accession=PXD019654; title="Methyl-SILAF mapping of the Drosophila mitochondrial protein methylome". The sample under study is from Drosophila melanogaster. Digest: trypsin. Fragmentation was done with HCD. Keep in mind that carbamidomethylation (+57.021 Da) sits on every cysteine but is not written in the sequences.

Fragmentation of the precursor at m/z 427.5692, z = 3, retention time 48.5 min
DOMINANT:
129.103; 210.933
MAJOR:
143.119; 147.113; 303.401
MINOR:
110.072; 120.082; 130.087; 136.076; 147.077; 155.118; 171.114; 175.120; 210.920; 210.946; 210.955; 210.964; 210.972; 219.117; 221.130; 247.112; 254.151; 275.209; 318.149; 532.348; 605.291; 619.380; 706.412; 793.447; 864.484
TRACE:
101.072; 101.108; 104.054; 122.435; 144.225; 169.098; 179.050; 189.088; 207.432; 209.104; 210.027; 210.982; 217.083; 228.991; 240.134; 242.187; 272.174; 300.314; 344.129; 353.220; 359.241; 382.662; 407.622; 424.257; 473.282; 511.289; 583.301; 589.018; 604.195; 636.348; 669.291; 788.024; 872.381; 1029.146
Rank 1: M[Oxidation]VAVASSSGSLKK, 99%
Molecular formula: C53H97N15O19S
Mass error: +4.0 ppm
Matched intensity: 36%
Cleavages seen: 9 of 12
Source protein: Very long-chain-fatty-acid--CoA ligase bubblegum (bgm, Q9V3S9)
Protein's organism: Drosophila melanogaster
Residues the ladder does not order: M1-V2, G9-L11
Peak labels: 101.11 K immonium | 104.05 M immonium | 129.10 y1-H2O | 130.09 y1-NH3 | 147.11 y1 | 219.12 a2 | 247.11 b2 | 254.15 b3-CH4SO | 275.21 y2 | 318.15 b3 | 353.22 b4-CH4SO | 424.26 b5-CH4SO | 511.29 b6-CH4SO | 532.35 y5 | 619.38 y6 | 706.41 y7 | 793.45 y8 | 864.48 y9